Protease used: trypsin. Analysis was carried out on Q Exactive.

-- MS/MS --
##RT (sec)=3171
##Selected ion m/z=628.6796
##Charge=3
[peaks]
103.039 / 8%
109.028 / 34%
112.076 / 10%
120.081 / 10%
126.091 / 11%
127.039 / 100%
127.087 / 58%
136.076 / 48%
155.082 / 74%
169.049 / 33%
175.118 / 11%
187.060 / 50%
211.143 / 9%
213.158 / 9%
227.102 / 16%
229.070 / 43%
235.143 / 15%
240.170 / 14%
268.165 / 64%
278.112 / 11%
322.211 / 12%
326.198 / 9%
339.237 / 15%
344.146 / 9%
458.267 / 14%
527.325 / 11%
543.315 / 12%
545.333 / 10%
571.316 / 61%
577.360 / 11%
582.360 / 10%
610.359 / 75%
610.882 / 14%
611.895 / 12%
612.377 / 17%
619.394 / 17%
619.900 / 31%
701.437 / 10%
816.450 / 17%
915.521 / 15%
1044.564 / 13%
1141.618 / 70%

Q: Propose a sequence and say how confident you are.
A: GPLVVYNPEVDGKELVR
Probability correct: 99%

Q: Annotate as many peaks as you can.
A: 127.09 a2 | 136.08 Y immonium | 155.08 b2 | 175.12 y1 | 211.14 internal PL | 213.16 internal LV | 227.10 internal PE | 240.17 a3 | 268.17 b3 | 278.11 internal YN | 344.15 internal EVD | 458.27 y8++ | 571.32 y10++ | 701.44 y6 | 816.45 y7 | 915.52 y8 | 1044.56 y9 | 1141.62 y10

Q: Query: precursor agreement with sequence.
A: m/z (calc) = 628.6790; error = +0.9 ppm.